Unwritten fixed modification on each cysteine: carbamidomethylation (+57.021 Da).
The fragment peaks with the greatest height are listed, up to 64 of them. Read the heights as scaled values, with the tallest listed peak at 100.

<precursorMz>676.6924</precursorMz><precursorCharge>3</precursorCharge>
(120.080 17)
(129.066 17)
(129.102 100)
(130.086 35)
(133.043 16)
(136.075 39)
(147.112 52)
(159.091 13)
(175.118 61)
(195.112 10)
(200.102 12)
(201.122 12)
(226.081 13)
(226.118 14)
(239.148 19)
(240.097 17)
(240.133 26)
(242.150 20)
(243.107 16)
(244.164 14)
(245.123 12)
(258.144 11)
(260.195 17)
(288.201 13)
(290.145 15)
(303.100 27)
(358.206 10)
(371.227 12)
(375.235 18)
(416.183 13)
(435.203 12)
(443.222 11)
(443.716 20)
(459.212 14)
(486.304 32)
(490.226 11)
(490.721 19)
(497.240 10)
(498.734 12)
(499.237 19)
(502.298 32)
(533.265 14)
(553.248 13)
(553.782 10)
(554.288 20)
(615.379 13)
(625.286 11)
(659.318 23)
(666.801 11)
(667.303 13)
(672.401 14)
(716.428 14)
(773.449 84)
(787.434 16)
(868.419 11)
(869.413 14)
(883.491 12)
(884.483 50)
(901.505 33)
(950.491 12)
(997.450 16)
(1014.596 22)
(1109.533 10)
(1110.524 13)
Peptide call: QKEKDEQQLQGTINQLK - 99%
PTMs: none | Matched intensity: 52% | Order not fixed by the main ion series: Q1-Q7, N14-Q15
Matched peaks: 120.080: b2-H2O 2+; 129.102: y1-H2O; 130.086: y1-NH3; 147.112: y1; 239.148: b2-H2O; 240.133: b2-NH3; 242.150: QL internal; 243.107: NQ internal; 258.144: KE internal; 260.195: y2; 358.206: a3; 371.227: y3-NH3; 435.203: b7-NH3 2+; 443.716: b7 2+; 498.734: b8-H2O 2+; 499.237: b8-NH3 2+; 502.298: y4; 615.379: y5; 716.428: y6; 773.449: y7; 868.419: b7-H2O; 883.491: y8-H2O; 884.483: y8-NH3; 901.505: y8; 997.450: b8-NH3; 1014.596: y9

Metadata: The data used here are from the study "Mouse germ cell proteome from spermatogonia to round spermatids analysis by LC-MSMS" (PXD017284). Material from Mus musculus was analysed. The sample: material: male germ cells; fraction: fraction 1. The peptides result from digestion with trypsin. The spectra come from Q Exactive HF, and fragmentation was by HCD.